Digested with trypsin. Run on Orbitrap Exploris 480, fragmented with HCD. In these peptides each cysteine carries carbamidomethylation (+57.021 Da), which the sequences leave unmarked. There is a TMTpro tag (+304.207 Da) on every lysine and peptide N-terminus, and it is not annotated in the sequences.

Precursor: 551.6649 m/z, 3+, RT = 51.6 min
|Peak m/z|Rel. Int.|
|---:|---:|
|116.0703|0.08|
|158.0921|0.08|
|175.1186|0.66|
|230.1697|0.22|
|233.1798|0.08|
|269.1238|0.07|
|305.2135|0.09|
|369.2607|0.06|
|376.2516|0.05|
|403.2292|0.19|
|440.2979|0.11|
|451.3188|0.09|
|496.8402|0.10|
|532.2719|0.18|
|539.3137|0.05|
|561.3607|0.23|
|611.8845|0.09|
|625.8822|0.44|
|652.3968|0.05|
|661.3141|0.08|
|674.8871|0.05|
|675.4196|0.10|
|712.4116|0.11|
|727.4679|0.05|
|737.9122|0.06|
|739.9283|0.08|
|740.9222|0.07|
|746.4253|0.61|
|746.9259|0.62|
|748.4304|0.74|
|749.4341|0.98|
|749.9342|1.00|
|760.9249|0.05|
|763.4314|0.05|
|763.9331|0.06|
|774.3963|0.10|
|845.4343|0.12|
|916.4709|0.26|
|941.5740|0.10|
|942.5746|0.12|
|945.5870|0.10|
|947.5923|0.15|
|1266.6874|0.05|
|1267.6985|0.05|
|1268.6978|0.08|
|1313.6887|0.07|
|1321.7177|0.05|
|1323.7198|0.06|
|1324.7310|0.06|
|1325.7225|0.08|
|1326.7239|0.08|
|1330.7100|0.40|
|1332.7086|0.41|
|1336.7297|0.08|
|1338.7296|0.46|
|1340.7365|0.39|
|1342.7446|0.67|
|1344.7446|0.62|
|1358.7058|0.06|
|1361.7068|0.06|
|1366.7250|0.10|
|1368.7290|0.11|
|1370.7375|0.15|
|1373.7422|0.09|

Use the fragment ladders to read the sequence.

Precursor at m/z 551.6649 and 3+, hence neutral mass 1651.973 Da.

Starting from water plus a proton (19.018), the y series reads from the C-terminus:
y1 175.1186: +156.1008 = R
y3 403.2292: +228.1106 = a gap consistent with D + L/I, or E + V, or M + P
y4 532.2719: +129.0427 = E
y5 661.3141: +129.0422 = E
y6 774.3963: +113.0822 = L/I
y7 845.4343: +71.0380 = A
y8 916.4709: +71.0366 = A
What is left from the last y ion to MH+: 736.51 = K(+304.21) with the terminal +304.21

Sequence with mass gaps: KAALEE[228.1106]R. Each L may be isoleucine.

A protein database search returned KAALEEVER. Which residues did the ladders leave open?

The gap of 228.1106 is VE, calculated 228.111.
The whole peptide comes to 1651.975 Da, against 1651.973 measured.

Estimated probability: 99%
Explained peaks:
- 158.0921: y1-NH3
- 175.1186: y1
- 305.2135: intact tag
- 369.2607: b1^2
- 403.2292: y3
- 440.2979: b3^2
- 496.8402: b4^2
- 532.2719: y4
- 561.3607: b5^2
- 625.8822: b6^2
- 661.3141: y5
- 675.4196: b7^2
- 774.3963: y6
- 845.4343: y7
- 916.4709: y8